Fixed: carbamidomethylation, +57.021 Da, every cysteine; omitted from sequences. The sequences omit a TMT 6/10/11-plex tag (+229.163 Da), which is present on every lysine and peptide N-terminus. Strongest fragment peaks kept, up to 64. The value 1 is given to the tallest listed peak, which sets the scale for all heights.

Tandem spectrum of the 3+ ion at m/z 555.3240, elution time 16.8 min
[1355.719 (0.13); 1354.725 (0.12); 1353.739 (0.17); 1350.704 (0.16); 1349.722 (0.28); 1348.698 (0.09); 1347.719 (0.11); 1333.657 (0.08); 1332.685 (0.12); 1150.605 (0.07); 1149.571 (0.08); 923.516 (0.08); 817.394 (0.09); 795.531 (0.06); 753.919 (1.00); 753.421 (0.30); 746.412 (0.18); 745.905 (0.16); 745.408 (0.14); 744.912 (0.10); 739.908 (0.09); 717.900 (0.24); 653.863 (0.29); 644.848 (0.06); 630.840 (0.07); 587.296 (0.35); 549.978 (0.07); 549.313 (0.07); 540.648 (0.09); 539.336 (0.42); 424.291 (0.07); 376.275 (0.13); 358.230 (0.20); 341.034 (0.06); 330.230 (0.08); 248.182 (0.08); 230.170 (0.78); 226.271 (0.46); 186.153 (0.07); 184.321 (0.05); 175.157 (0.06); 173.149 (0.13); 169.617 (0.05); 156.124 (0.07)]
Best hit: QNDTENKK (confidence 0.85); or other (confidence 0.15)
PTMs: only the fixed ones
Calculated monoisotopic mass: 1662.9509 Da
Mass error: -0.5 ppm
Explained intensity: 34%
Backbone bonds with an ion: 4 of 7
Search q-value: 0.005
Protein match: Inositol 1,4,5-trisphosphate-gated calcium channel ITPR3 (ITPR3, Q14573)
Position in protein: 103-110
Stretches of unproven order: N2-D3, T4-E5, N6-K7
Labelled peaks:
* 376.275 = y1
* 424.291 = y3^2
* 539.336 = y5^2
* 653.863 = y7^2
* 358.230 = b1
* 587.296 = b3
* 817.394 = b5
* 644.848 = b7^2
* 330.230 = a1
* 549.313 = parent-18^3
* 230.170 = cleaved tag

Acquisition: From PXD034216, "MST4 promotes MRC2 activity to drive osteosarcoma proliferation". The sample is from Homo sapiens. Conditions of this sample: strain: SaOS-2; material: osteosarcoma cells; tmt mix: MST4 overexpression and empty vector control, three replicates each. The digestion used trypsin. The instrument was Orbitrap Fusion, and the fragmentation method was HCD.